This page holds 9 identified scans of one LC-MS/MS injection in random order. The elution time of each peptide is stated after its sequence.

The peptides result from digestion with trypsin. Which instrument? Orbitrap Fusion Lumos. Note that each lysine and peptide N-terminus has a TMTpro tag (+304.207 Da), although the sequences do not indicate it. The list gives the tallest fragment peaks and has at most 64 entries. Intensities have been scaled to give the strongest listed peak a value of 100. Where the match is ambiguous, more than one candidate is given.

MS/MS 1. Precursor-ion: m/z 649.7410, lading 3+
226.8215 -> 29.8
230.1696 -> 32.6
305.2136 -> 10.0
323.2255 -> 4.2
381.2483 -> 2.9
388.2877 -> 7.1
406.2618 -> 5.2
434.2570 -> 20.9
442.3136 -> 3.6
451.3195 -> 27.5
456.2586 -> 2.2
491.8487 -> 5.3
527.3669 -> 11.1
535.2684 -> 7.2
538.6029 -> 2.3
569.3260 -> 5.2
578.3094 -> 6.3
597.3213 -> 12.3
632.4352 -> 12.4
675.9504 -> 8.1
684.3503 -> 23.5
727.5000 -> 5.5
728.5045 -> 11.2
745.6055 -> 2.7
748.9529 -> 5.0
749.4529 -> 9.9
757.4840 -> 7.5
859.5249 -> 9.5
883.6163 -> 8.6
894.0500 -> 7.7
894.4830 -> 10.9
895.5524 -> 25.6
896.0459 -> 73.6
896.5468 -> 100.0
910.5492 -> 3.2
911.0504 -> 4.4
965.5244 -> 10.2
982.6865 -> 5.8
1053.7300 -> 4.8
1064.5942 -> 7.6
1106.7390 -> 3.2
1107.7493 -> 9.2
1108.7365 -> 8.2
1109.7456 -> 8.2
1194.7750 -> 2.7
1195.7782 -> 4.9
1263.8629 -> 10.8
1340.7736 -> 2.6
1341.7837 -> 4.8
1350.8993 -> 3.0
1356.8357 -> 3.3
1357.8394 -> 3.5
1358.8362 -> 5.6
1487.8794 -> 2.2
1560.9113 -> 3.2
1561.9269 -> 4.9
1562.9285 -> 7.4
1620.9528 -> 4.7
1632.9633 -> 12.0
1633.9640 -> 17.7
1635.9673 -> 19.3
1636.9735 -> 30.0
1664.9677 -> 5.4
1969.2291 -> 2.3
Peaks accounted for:
  451.3195 y1 +K
  883.6163 y2 +K
  442.3136 y2 2+
  982.6865 y3 +V
  491.8487 y3 2+
  1053.7300 y4 +A
  527.3669 y4 2+
  1263.8629 y6 +PL
  632.4352 y6 2+
  1350.8993 y7 +S
  675.9504 y7 2+
  757.4840 y8 2+ +Y
  434.2570 b1 +E
  597.3213 b2 +Y
  684.3503 b3 +S
  894.4830 b5 +PL
  965.5244 b6 +A
  1064.5942 b7 +V
  748.9529 b8 2+ +K
  406.2618 a1
  569.3260 a2
  381.2483 int(PLAV)
  305.2136 cleaved tag
Proposed peptide: EYSPLAVKK
Estimated confidence: near certain
Recorded at 60.3 min

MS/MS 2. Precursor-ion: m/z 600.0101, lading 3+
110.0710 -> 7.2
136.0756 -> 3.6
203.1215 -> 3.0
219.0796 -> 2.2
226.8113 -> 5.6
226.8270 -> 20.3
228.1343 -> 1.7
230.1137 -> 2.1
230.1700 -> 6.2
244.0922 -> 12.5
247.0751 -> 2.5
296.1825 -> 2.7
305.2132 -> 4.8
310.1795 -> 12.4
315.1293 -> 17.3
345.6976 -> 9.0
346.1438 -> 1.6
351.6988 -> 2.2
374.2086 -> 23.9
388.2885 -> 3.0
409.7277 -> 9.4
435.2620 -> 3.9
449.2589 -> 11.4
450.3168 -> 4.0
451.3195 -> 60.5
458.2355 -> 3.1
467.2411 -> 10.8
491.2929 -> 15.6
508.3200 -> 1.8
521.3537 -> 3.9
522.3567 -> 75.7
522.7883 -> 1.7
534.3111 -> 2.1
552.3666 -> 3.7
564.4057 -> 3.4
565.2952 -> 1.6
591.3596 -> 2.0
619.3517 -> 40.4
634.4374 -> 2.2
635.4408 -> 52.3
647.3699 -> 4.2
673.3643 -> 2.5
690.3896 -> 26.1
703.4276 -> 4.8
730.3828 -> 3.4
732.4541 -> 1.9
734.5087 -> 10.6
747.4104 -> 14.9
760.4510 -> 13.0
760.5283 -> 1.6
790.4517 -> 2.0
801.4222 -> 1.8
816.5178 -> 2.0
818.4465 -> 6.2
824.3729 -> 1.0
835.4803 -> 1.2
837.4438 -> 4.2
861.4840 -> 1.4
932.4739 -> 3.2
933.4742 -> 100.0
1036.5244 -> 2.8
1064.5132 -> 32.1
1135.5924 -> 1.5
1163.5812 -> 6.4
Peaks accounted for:
  451.3195 y1 +K
  522.3567 y2 +A
  635.4408 y3 +L
  734.5087 y4 +V
  491.2929 b1 +W
  619.3517 b2 +Q
  690.3896 b3 +A
  747.4104 b4 +G
  818.4465 b5 +A
  933.4742 b6 +D
  1064.5132 b7 +M
  1163.5812 b8 +V
  673.3643 b3-NH3
  730.3828 b4-NH3
  801.4222 b5-NH3
  591.3596 a2
  790.4517 a5
  1036.5244 a7
  1135.5924 a8
  219.0796 int(DM-CO)
  244.0922 int(GAD)
  247.0751 int(DM)
  315.1293 int(AGAD)
  346.1438 int(DMV)
  305.2132 cleaved tag
Proposed peptide: WQAGADMVLAK
Estimated confidence: near certain
Recorded at 77.2 min

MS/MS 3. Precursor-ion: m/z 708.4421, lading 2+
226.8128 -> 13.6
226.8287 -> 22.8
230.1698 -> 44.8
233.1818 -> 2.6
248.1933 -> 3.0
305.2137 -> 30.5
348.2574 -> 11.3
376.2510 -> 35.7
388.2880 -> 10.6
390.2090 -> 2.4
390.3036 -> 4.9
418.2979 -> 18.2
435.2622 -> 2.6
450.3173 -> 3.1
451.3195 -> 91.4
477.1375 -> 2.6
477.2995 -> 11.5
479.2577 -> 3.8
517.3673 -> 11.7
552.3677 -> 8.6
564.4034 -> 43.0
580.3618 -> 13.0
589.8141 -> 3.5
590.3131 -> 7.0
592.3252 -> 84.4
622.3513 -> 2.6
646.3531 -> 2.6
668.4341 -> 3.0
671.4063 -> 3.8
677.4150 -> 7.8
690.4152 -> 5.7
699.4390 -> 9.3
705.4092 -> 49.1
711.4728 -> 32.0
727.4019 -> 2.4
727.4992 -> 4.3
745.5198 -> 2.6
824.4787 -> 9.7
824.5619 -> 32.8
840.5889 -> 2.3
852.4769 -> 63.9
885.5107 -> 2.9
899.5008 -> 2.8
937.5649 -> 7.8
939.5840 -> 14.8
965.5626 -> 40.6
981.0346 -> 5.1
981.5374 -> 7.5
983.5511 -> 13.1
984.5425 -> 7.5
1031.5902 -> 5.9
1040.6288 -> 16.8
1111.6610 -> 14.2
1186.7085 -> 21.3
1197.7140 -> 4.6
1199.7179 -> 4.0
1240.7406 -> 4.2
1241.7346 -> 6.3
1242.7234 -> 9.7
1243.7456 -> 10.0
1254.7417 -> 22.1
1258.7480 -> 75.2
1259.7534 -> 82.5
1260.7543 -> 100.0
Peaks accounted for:
  451.3195 y1 +K
  564.4034 y2 +L
  711.4728 y3 +F
  824.5619 y4 +L
  939.5840 y5 +D
  1040.6288 y6 +T
  376.2510 b1 +A
  477.2995 b2 +T
  592.3252 b3 +D
  705.4092 b4 +L
  852.4769 b5 +F
  965.5626 b6 +L
  348.2574 a1
  677.4150 a4
  824.4787 a5
  937.5649 a6
  699.4390 precursor-H2O 2+
  305.2137 cleaved tag
Proposed peptide: ATDLFLK
Estimated confidence: near certain
Recorded at 75.7 min

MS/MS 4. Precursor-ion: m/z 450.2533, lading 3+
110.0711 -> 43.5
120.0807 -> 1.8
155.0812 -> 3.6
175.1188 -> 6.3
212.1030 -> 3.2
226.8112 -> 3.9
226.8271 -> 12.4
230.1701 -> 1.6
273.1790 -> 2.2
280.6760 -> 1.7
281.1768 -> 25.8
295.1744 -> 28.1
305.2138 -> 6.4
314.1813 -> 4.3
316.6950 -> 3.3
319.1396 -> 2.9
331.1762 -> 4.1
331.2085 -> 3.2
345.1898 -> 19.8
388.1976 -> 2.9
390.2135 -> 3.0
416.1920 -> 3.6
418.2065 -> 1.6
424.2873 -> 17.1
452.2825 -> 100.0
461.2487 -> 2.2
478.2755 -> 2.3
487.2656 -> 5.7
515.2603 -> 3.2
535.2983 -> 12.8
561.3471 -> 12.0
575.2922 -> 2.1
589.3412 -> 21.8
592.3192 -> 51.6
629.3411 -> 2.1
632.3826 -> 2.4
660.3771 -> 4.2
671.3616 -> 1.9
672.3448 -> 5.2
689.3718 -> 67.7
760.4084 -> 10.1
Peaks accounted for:
  175.1188 y1 +R
  331.2085 y3 +GV
  478.2755 y4 +F
  535.2983 y5 +G
  592.3192 y6 +G
  689.3718 y7 +P
  345.1898 y7 2+
  760.4084 y8 +A
  452.2825 b1 +F
  589.3412 b2 +H
  295.1744 b2 2+
  660.3771 b3 +A
  314.1813 y3-NH3
  461.2487 y4-NH3
  575.2922 y6-NH3
  672.3448 y7-NH3
  424.2873 a1
  561.3471 a2
  632.3826 a3
  155.0812 int(PG)
  212.1030 int(PGG)
  319.1396 int(GGFG)
  416.1920 int(PGGFG)
  515.2603 int(PGGFGV)
  110.0711 imm H
  120.0807 imm F
  305.2138 cleaved tag
Proposed peptide: FHAPGGFGVR
Estimated confidence: near certain
Recorded at 56.2 min

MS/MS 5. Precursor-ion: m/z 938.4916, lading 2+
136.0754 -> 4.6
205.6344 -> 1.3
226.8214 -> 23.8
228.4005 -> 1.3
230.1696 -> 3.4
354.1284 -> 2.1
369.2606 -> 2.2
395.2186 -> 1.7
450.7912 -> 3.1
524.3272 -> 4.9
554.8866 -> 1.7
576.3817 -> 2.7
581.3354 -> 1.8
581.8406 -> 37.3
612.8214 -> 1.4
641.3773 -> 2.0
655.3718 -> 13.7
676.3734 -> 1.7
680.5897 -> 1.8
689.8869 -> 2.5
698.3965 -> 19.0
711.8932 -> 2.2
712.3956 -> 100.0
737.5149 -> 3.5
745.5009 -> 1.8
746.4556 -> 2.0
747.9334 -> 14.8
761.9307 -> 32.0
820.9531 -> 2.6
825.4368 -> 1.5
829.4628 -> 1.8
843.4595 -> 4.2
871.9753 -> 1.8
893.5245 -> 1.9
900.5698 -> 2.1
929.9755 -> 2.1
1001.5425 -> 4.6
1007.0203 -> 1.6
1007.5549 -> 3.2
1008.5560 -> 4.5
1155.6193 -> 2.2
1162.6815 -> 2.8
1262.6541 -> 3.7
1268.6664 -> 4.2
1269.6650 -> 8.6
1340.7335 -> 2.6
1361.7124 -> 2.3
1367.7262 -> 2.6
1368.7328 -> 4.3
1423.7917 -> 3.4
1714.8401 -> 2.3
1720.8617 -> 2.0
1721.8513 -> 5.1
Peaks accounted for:
  354.1284 y3 +YGD
  737.5149 b1 +K
  900.5698 b2 +Y
  1162.6815 b4 +FD
  655.3718 b5 2+ +F
  1423.7917 b6 +N
  712.3956 b6 2+
  761.9307 b7 2+ +V
  843.4595 b8 2+ +Y
  871.9753 b9 2+ +G
  929.9755 precursor-NH3 2+
  136.0754 imm Y
Proposed peptide: KYFDFNVYGD
Estimated confidence: near certain
Recorded at 80.5 min

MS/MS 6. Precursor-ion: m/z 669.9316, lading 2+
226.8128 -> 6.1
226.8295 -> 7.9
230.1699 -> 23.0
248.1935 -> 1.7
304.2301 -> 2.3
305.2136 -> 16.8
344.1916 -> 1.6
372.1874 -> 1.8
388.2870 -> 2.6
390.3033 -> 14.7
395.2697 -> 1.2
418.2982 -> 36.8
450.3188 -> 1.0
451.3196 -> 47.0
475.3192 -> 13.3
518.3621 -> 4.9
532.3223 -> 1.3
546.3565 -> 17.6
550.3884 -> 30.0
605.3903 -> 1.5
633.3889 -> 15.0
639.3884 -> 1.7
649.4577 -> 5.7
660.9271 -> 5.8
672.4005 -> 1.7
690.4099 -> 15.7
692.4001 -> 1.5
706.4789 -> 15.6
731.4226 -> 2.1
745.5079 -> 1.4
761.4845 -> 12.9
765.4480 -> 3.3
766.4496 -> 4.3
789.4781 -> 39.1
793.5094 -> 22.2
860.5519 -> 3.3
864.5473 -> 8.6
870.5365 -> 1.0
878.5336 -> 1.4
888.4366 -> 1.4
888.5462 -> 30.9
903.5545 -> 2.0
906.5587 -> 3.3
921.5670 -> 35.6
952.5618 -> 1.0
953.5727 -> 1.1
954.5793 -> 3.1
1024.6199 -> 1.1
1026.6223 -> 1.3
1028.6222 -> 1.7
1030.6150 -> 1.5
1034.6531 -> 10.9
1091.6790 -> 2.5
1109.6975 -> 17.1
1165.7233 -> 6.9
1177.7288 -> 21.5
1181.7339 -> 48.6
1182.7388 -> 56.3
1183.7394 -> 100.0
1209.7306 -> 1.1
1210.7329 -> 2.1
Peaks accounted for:
  451.3196 y1 +K
  550.3884 y2 +V
  649.4577 y3 +V
  706.4789 y4 +G
  793.5094 y5 +S
  864.5473 y6 +A
  921.5670 y7 +G
  418.2982 b1 +L
  475.3192 b2 +G
  546.3565 b3 +A
  633.3889 b4 +S
  690.4099 b5 +G
  789.4781 b6 +V
  888.5462 b7 +V
  903.5545 y7-H2O
  672.4005 b5-H2O
  870.5365 b7-H2O
  390.3033 a1
  518.3621 a3
  605.3903 a4
  761.4845 a6
  860.5519 a7
  660.9271 precursor-H2O 2+
  305.2136 cleaved tag
Proposed peptide: LGASGVVK
Estimated confidence: near certain
Recorded at 56.0 min

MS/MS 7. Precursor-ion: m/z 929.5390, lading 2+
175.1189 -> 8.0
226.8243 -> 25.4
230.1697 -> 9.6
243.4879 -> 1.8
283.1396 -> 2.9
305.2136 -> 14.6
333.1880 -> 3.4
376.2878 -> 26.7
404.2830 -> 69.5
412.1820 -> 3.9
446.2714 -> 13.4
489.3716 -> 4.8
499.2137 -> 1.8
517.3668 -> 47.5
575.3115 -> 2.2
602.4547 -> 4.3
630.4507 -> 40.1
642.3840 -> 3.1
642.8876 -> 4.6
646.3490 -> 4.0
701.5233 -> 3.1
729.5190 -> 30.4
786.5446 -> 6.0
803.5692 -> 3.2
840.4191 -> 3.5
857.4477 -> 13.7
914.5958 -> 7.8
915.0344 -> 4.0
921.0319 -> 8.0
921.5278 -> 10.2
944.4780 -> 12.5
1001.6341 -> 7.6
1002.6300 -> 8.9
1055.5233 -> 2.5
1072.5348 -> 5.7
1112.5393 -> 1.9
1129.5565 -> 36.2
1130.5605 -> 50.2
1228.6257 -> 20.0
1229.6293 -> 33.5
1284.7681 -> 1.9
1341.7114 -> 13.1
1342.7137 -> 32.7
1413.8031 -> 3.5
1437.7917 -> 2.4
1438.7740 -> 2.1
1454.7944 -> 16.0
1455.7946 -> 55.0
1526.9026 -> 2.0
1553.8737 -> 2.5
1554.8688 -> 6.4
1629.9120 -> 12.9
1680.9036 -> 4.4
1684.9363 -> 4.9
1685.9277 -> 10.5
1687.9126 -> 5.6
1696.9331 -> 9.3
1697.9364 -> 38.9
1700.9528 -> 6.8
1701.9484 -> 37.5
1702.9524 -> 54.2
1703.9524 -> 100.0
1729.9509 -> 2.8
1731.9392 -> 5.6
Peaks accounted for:
  175.1189 y1 +R
  333.1880 y3 +SA
  446.2714 y4 +L
  575.3115 y5 +E
  646.3490 y6 +A
  857.4477 y8 +PN
  944.4780 y9 +S
  1072.5348 y10 +Q
  1129.5565 y11 +G
  1228.6257 y12 +V
  1341.7114 y13 +L
  1454.7944 y14 +L
  404.2830 b1 +V
  517.3668 b2 +L
  630.4507 b3 +L
  729.5190 b4 +V
  786.5446 b5 +G
  914.5958 b6 +Q
  1001.6341 b7 +S
  840.4191 y8-NH3
  1112.5393 y11-NH3
  376.2878 a1
  489.3716 a2
  602.4547 a3
  701.5233 a4
  921.0319 precursor-NH3 2+
  283.1396 int(PNA)
  412.1820 int(PNAE)
  305.2136 cleaved tag
  921.5278 precursor-NH3 2+ 13C
  1002.6300 b7 13C
  1130.5605 y11 13C
Proposed peptide: VLLVGQSPNAELSAR
Estimated confidence: near certain
Recorded at 69.9 min

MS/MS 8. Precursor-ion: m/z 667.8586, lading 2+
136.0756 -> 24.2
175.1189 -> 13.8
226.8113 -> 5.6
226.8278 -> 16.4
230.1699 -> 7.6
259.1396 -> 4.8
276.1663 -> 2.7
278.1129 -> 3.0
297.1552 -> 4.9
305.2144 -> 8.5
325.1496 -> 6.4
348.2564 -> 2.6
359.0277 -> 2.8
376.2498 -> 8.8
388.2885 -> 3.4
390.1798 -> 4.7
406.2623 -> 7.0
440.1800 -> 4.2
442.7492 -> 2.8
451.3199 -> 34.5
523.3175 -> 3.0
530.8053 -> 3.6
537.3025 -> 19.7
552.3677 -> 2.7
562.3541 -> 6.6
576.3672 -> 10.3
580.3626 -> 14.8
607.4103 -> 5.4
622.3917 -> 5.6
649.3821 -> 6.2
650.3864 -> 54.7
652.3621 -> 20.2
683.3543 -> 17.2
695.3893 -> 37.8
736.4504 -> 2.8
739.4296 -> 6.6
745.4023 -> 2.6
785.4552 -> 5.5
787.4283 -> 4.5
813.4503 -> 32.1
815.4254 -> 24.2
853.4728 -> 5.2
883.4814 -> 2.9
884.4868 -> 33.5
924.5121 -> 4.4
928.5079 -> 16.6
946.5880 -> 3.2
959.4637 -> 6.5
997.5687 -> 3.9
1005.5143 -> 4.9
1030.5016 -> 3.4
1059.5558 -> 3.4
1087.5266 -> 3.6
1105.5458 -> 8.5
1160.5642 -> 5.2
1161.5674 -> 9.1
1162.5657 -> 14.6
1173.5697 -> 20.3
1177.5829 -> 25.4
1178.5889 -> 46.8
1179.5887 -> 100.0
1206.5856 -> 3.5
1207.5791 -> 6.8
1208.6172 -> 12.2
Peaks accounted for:
  175.1189 y1 +R
  276.1663 y2 +T
  683.3543 y5 +YLM
  959.4637 y7 +FE
  376.2498 b1 +A
  523.3175 b2 +F
  652.3621 b3 +E
  815.4254 b4 +Y
  928.5079 b5 +L
  1059.5558 b6 +M
  259.1396 y2-NH3
  390.1798 y3-NH3
  348.2564 a1
  787.4283 a4
  136.0756 imm Y
  305.2144 cleaved tag
Proposed peptide: AFEYLMTR
Estimated confidence: near certain
Recorded at 77.3 min

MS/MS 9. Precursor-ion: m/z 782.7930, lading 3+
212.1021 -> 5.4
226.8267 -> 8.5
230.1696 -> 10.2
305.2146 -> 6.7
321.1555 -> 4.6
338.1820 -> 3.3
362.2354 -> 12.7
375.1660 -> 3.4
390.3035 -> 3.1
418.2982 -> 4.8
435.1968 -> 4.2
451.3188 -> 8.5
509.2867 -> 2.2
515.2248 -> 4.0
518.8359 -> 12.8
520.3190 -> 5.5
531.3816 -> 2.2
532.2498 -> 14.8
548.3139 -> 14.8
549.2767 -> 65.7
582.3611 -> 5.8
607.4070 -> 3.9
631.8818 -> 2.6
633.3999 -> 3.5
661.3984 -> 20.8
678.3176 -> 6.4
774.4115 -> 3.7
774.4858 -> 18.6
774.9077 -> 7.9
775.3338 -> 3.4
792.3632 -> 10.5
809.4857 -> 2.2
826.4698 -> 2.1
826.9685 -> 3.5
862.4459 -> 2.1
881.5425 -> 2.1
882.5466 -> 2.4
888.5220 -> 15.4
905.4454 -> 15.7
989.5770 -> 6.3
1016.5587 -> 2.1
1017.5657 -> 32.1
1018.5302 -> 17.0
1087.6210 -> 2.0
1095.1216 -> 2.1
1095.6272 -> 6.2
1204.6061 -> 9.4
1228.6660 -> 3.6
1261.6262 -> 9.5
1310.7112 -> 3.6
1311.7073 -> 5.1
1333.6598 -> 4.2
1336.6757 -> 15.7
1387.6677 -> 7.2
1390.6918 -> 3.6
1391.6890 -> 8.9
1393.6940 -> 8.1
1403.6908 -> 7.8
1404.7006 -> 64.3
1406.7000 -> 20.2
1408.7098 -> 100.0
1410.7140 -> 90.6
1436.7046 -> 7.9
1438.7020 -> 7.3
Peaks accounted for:
  451.3188 y1 +K
  582.3611 y2 +M
  809.4857 y4 +NI
  1310.7112 y8
  418.2982 b1 +I
  518.8359 b4 2+ +AKD
  631.8818 b6 2+ +PE
  826.4698 b9 2+ +FQN
  1408.7098 y9-NH3
  390.3035 a1
  305.2146 cleaved tag
  826.9685 b9 2+ 13C
  1311.7073 y8 13C
Proposed peptide: IAKDPEFQNIMK
Estimated confidence: near certain
Likely co-fragmented peptide: GWLLNEPNYR/2 at m/z 783.42, with y2 338.1820, b2 548.3139, y4 549.2767, b3 661.3984, y5 678.3176, b4 774.4858, y6 792.3632, b5 888.5220, y7 905.4454, b6 1017.5657, y8 1018.5302, y9 1204.6061, b8 1228.6660
Recorded at 71.1 min